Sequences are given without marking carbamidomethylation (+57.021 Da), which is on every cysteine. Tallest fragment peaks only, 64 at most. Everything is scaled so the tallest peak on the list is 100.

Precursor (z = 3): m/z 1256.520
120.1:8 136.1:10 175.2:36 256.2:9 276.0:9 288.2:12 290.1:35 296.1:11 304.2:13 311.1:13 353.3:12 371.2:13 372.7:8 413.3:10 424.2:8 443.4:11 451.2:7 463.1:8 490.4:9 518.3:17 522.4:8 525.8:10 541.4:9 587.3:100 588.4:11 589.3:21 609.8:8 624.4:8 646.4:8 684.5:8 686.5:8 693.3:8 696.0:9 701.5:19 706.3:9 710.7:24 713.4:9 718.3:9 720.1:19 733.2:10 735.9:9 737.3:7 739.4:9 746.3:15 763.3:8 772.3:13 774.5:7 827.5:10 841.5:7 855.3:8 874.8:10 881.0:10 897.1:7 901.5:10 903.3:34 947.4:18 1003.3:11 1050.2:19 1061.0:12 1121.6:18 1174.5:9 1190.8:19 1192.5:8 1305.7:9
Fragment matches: y1 +R at 175.2, y2 +D at 290.1, y4 +SI at 490.4, y5 +P at 587.3, y6 +N at 701.5, y7 +A at 772.3, y8(2+) +E at 451.2, y11 +DEC at 1305.7, b2 +RV at 256.2, b3 +D at 371.2, b7 at 774.5, b8 +E at 903.3, b9(2+) +F at 525.8, b13(2+) at 720.1, y6-NH3 at 684.5, b3-H2O at 353.3, y8 or b16-H2O(2+) at 901.5, imm F at 120.1, imm Y at 136.1, y5 isotope at 588.4
Likeliest peptide: RVDTCAAEFATDTAYM[+15.9949]YSTYEDECEANPSIDR
Posterior probability: 99%
Next best: nothing close
Molecular formula: C156H231N41O62S3
Precursor neutral mass: 3766.538 Da
Order not fixed by the main ion series: R1-V2, T4-A7, A10-T13, A14-E21, D22-C24, S29-I30

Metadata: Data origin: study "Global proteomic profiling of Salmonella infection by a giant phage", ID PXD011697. This one is from Salmonella phage SPN3US. The sample: material: cells; medium: M9CA medium with glucose. Protease used: trypsin. Tandem mass spectra were obtained on Orbitrap Fusion Lumos. Fragment masses are of low resolution, good to about 0.5 m/z.